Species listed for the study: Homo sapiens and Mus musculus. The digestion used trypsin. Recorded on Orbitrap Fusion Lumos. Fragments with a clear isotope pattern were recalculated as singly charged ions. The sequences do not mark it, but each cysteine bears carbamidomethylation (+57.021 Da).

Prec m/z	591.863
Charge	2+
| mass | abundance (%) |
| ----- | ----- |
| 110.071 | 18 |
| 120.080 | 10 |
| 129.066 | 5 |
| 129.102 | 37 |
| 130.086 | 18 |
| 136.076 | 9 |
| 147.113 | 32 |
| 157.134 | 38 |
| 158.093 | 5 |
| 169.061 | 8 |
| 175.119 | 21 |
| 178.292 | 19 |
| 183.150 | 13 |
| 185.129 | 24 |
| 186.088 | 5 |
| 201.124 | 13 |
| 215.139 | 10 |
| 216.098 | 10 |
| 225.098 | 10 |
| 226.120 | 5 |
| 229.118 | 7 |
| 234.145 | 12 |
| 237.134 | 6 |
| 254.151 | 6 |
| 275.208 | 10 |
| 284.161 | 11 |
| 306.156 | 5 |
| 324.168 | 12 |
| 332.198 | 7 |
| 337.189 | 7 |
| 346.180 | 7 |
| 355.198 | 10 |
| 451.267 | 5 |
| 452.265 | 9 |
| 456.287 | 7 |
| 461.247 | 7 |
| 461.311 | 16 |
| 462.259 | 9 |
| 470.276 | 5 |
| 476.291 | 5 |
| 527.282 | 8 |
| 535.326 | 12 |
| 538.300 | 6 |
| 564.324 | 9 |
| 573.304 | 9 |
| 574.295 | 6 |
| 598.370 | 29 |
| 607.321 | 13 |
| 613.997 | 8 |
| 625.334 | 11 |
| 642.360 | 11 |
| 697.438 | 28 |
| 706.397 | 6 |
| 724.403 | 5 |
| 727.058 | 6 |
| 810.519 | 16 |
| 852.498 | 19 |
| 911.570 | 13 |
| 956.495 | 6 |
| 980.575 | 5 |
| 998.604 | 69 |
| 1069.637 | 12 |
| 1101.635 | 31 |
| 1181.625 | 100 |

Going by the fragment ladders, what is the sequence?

Precursor at m/z 591.863 and 2+, hence neutral mass 1181.711 Da.

The y ions, taken from the C-terminus, build up from water plus a proton (19.018):
y1 147.113: +128.095 = K
y2 275.208: +128.095 = K
y4 461.311: +186.103 = a gap that may be S + V (this step gives no order)
y5 598.370: +137.059 = H
y6 697.438: +99.068 = V
y7 810.519: +113.081 = L/I
y8 911.570: +101.051 = T
y9 998.604: +87.034 = S
y10 1069.637: +71.033 = A
Delta (MH+ - last y): 113.08 = L/I

Putting the steps together: LASTLVH<gap 186.103>KK. This is not a full sequence. Mass does not tell L from I, so L stands for either.

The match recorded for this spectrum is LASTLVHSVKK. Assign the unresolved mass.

186.103 = SV (calculated 186.100)
Total: 1181.713 Da calculated, 1181.711 Da from the precursor.

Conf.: 99%
Marked peaks: 110.071 imm H, 129.102 y1-H2O, 130.086 y1-NH3, 147.113 y1, 157.134 a2, 185.129 b2, 254.151 b3-H2O, 275.208 y2, 306.156 int(VHS-H2O), 324.168 int(VHS), 355.198 b4-H2O, 451.267 int(TLVH), 452.265 int(HSVK), 456.287 y8^2, 461.311 y4, 535.326 y10^2, 598.370 y5, 697.438 y6, 810.519 y7, 911.570 y8, 998.604 y9, 1069.637 y10